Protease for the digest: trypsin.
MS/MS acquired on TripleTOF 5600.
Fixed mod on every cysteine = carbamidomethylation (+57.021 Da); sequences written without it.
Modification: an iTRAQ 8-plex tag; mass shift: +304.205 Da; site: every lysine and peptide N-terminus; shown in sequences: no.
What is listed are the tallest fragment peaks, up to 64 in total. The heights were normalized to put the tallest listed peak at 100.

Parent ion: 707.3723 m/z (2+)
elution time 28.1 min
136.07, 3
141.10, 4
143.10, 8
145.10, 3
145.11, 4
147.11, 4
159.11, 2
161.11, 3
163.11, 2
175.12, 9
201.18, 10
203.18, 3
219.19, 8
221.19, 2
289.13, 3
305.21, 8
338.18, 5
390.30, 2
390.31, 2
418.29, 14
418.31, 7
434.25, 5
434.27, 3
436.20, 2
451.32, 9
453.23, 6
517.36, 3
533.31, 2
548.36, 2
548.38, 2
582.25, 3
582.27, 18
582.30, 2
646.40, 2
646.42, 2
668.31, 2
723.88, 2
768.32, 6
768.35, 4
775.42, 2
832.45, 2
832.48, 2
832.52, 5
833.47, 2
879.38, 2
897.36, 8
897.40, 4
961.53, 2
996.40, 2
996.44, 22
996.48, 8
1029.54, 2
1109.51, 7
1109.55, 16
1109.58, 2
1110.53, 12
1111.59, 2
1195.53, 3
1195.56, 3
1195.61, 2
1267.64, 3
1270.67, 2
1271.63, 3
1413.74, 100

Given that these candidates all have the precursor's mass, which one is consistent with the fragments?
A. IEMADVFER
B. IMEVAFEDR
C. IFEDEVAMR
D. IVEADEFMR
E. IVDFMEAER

D
Matched b and y fragment ions: 3 for A, 3 for B, 3 for C, 11 for D and 5 for E.

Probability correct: 99%
Interpreted peaks:
precursor 1413.74
y8 996.44
y4 582.27
b1 418.29
y1 175.12
y7 897.36
whole tag 305.21
y6 768.32
y3 453.23
b2 517.36
y2-NH3 289.13
y3-NH3 436.20
a1 390.30
b3 646.42
b6 961.53
b5 832.48
y7-H2O 879.38